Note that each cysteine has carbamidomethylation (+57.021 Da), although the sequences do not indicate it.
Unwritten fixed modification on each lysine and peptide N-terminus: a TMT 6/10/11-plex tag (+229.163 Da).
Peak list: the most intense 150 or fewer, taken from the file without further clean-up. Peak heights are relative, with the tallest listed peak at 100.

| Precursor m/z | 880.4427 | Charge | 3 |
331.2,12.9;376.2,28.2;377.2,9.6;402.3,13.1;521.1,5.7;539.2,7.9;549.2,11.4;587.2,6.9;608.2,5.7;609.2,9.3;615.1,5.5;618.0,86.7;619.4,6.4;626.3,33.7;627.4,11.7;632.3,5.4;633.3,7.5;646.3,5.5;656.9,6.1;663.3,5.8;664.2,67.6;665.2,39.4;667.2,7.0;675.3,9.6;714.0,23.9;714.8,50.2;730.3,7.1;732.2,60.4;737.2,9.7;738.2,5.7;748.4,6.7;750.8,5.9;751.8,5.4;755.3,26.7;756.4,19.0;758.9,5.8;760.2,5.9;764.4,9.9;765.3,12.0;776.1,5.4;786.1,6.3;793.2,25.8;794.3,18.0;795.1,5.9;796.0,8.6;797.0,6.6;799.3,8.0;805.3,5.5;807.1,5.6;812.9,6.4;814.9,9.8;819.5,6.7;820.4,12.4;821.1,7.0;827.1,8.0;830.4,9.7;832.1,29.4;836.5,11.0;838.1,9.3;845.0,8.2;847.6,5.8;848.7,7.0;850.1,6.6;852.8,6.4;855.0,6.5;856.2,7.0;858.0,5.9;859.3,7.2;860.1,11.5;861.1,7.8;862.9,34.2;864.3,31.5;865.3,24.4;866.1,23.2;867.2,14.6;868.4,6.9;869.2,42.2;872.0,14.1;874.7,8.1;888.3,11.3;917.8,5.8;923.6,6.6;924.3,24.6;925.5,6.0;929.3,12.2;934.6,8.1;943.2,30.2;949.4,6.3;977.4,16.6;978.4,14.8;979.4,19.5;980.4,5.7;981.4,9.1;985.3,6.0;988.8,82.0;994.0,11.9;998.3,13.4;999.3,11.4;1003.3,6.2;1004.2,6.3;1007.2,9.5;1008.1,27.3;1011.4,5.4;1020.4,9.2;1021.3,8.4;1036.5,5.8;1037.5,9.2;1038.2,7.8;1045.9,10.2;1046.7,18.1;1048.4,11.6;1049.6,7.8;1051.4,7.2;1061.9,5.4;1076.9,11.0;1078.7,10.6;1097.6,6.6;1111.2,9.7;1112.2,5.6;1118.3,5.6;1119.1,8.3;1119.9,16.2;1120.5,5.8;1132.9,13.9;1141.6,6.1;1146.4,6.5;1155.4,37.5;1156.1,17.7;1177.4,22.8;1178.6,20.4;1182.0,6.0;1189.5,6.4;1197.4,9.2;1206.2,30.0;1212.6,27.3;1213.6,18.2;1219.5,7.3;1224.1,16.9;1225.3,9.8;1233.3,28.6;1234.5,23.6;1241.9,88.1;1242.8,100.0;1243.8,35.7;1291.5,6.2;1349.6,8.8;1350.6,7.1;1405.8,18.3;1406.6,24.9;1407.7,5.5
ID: TAFDEAIAELDTLNEESYK, carrying a sodium ion in place of a proton (+21.982 Da) at an undetermined site (90%)
Protein match: 14-3-3 protein beta/alpha (YWHAB, P31946)
Species: Homo sapiens
Peak identities:
331.2 → b1
376.2 → y1
377.2 → y1 iso1
539.2 → y2
549.2 → b3
609.2 → y3-17
618.0 → y8^2
626.3 → y3
627.4 → y3 iso1
664.2 → b4
675.3 → y9^2
732.2 → y10^2
755.3 → y4
765.3 → a5
793.2 → b5
832.1 → y12^2
864.3 → b6
888.3 → y13^2 or y5-18
924.3 → y14^2
943.2 → b15^2
977.4 → b7
988.8 → y15^2
1020.4 → y6
1045.9 → y16^2
1048.4 → b8
1049.6 → b8 iso1
1119.9 → y17^2
1132.9 → b18^2
1155.4 → y18^2
1234.5 → y8
1349.6 → y9
1350.6 → y9 iso1

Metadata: Species sampled: Homo sapiens. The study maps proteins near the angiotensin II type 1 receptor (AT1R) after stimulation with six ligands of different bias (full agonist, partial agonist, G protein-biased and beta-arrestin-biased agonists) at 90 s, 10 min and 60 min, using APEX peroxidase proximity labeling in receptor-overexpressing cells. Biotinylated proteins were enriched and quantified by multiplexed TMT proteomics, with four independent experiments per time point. Experimental condition: material: cells (streptavidin-enriched proximity-labeled proteins); genotype: doxycycline-inducible AT1R-APEX overexpression; extract: biotin-streptavidin enrichment; method: TMT multiplexed labeling, Orbitrap. The proteins underwent trypsin digestion. Frag. method: CID. Fragment tolerance: 0.5 m/z.